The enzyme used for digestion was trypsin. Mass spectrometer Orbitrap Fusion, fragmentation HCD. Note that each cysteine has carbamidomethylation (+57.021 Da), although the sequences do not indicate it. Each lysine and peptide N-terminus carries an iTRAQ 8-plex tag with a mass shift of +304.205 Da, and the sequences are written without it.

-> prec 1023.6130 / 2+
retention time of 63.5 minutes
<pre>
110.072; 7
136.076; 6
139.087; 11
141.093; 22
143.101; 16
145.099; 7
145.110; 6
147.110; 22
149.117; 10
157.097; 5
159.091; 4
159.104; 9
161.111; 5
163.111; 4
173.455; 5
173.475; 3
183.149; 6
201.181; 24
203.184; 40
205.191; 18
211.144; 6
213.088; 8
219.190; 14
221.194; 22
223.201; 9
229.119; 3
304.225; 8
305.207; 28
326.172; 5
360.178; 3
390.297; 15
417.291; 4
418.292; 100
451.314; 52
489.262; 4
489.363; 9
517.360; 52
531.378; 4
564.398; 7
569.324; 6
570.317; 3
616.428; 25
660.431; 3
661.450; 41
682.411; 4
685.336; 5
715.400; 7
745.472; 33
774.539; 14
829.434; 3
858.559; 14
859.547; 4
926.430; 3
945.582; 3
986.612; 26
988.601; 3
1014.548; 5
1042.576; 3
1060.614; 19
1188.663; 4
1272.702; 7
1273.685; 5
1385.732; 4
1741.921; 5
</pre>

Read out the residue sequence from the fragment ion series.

Precursor m/z = 1023.6130, charge = 2+, neutral mass = 2045.211 Da.

The y-ion series, read from the C-terminus, with a start of 19.018 (water plus a proton):
y1 451.314: +432.296 = K(+304.21)
y2 564.398: +113.084 = L/I
y3 661.450: +97.052 = P
y4 774.539: +113.089 = L/I
y6 986.612: +212.073 = possibly D + P (order not shown)
y8 1188.663: +202.051 = possibly D + S (order not shown)
Delta mass, final y ion to intact peptide (MH+): 857.56 = a gap of unknown composition

b ions, from the N-terminus, starting at a proton (1.007):
b1 418.292: +417.285 = L/I with the terminal +304.21
b2 517.360: +99.068 = V
b3 616.428: +99.068 = V
b4 745.472: +129.044 = E
b5 858.559: +113.087 = L/I
b6 945.582: +87.023 = S
b7 1060.614: +115.032 = D
b9 1272.702: +212.088 = possibly D + P (order not shown)

These singly charged ions give only part of the sequence: LVVELSD[212.088]LPLK. Any L could be I.

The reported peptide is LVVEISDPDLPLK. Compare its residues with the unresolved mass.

PD weighs 212.080, for the gap of 212.088.
Whole peptide: calculated 2045.223 Da, measured 2045.211.

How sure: 99%
Matched peaks: {"b1": 418.292, "y1": 451.314, "b2": 517.360, "y3": 661.450, "b4": 745.472, "y6": 986.612, "b3": 616.428, "b7": 1060.614, "a1": 390.297, "y4": 774.539, "b5": 858.559, "a2": 489.363, "DP internal": 213.088, "y2": 564.398, "b9": 1272.702, "LP internal": 211.144, "LP-CO internal": 183.149, "y8": 1188.663, "b6": 945.582, "VE internal": 229.119}